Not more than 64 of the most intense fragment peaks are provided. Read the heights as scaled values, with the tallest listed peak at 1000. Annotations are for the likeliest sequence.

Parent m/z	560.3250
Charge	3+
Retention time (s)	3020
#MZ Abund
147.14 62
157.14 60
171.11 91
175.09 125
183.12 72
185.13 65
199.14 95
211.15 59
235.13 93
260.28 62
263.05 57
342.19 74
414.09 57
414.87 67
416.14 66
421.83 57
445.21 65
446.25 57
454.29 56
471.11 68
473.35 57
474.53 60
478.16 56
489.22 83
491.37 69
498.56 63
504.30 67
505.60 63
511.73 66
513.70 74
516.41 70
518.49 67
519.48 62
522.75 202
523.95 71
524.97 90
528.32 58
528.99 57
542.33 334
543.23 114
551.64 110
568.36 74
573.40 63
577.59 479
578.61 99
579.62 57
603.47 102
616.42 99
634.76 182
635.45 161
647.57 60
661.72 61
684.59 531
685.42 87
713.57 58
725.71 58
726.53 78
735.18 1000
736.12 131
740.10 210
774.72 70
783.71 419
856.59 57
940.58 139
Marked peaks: 175.09 (y(1)), 183.12 (a(2)), 211.15 (b(2)), 489.22 (y(5)), 522.75 (y(16)³⁺), 577.59 (y(12)²⁺), 634.76 (y(13)²⁺), 684.59 (y(14)²⁺), 735.18 (y(15)²⁺), 783.71 (y(16)²⁺), 940.58 (y(10))
Match: IPTVDGRPGLALGTGVR (0.99)
Modified residues: none; Formula: C73H127N23O22; Precursor mass error: +0.3 ppm; Share of listed intensity explained: 43%; Protein: NHS-like protein 3 (Nhsl3, A2A7S8); Protein's organism: Mus musculus; Observed mass: 1677.953 Da; Order not shown by the fragments: G6-R7, P8-L12, G13-V16

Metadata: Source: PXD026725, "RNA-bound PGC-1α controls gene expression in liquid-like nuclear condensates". Sample origin: Mus musculus. Peptides were produced with trypsin as the protease. Fragment m/z values are accurate only to about 0.5.